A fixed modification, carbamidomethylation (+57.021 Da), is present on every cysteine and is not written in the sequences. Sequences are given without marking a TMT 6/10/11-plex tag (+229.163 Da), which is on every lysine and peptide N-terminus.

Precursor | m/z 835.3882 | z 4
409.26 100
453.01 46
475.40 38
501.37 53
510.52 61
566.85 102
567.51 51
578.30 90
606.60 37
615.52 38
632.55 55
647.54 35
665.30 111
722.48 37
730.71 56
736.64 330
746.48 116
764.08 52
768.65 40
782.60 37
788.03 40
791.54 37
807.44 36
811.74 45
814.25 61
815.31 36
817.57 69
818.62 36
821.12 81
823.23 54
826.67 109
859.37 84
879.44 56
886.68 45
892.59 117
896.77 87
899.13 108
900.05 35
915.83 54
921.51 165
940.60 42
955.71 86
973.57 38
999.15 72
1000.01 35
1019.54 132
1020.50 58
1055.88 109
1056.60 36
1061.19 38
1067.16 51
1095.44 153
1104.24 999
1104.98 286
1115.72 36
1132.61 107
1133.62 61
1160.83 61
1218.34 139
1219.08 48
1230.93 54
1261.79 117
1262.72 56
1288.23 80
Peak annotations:
- b6++, 409.26
- b9++, 566.85
- y5+, 578.30
- y6+, 665.30
- b5+, 746.48
- b6+, 817.57
- b6+ isotope, 818.62
- y8+, 879.44
- y15++, 899.13
- y16++, 955.71
- y17++, 999.15
- b8+, 1019.54
- b8+ isotope, 1020.50
- b17++ or y18++, 1055.88
- y19++, 1104.24
- b9+, 1132.61
- b9+ isotope, 1133.62
- y21++, 1218.34
- y22++, 1261.79
- b21++ or y23-H2O++, 1288.23
Ranking:
  LMSANASDLPLSIECFMNDVDVSGTMNR plus a sodium ion in place of a proton (+21.982 Da), site not determined [90%]
From protein: Heat shock 70 kDa protein 4 (HSPA4, P34932) | Position in protein: 276-303 | Measured neutral mass: 3337.524 Da

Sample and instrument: Sample origin: Homo sapiens. Protein cleavage by trypsin. Acquisition details: instrument Orbitrap Fusion Lumos, fragmentation CID. Fragment m/z values are accurate only to about 0.5.